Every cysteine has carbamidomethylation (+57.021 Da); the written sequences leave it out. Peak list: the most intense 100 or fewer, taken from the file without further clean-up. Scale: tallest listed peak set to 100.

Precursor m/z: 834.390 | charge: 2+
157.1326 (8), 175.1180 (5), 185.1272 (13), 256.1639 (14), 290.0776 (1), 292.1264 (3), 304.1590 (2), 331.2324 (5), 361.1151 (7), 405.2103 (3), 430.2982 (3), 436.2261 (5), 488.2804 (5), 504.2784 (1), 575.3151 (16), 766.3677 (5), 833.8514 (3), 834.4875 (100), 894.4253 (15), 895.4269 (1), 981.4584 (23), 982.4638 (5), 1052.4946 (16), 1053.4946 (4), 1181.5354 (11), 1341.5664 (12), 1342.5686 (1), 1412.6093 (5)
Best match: AIAACEASGAYDLAER (99%)
Calculated mass: 1666.7621 Da
Share of listed intensity explained: 53%
Measured neutral mass: 1666.765 Da
Residues the ladder does not order: A1-I2, G9-A10, Y11-D12, L13-A14
What each peak is:
157.1326	a2
175.1180	y1
185.1272	b2
256.1639	b3
290.0776	int CE
292.1264	int GAY
304.1590	y2
361.1151	int ACE
488.2804	y4
766.3677	y6
894.4253	y8
895.4269	y8 isotope
981.4584	y9
982.4638	y9 isotope
1052.4946	y10
1053.4946	y10 isotope
1181.5354	y11
1341.5664	y12
1342.5686	y12 isotope
1412.6093	y13

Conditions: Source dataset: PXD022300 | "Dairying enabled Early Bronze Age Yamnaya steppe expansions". Conditions of this sample: organism: Homo sapiens; material: dental calculus (ancient). Digestion of the proteins employed trypsin. Instrument used: Q Exactive HF.